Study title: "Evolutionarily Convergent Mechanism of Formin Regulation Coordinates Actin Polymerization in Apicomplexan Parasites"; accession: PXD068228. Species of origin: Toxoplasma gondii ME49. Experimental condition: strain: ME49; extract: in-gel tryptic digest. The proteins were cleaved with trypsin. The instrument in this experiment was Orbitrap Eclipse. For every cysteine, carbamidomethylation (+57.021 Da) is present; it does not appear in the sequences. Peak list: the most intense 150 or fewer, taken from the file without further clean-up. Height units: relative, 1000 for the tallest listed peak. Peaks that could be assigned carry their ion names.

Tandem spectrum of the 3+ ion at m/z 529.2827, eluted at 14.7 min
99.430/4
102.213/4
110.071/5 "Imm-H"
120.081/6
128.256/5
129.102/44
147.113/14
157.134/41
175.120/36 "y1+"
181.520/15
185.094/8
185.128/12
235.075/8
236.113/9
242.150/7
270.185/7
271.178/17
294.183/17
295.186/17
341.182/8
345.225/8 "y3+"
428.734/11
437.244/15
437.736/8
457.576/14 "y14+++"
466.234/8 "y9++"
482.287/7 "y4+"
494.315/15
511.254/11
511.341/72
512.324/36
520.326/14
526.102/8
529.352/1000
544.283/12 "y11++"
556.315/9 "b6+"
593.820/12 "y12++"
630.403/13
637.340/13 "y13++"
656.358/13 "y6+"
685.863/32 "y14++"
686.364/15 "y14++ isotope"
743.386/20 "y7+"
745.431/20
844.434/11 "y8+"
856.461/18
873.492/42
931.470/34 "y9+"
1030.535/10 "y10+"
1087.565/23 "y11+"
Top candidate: KSPSVGVSTSSSHAVR 99%
Modified residues: none
Elemental formula: C65H112N22O24
Theoretical neutral mass: 1584.8220 Da
Mass error: +2.7 ppm
Matched intensity: 16%
Bond coverage: 12 of 15
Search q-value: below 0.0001
Source protein: Uncharacterized protein (TGME49_203780, S8GE26)
Location: 62-77
Taxon: Toxoplasma gondii
Observed mass: 1584.826 Da
Order taken from the database: K1-S2, A14-V15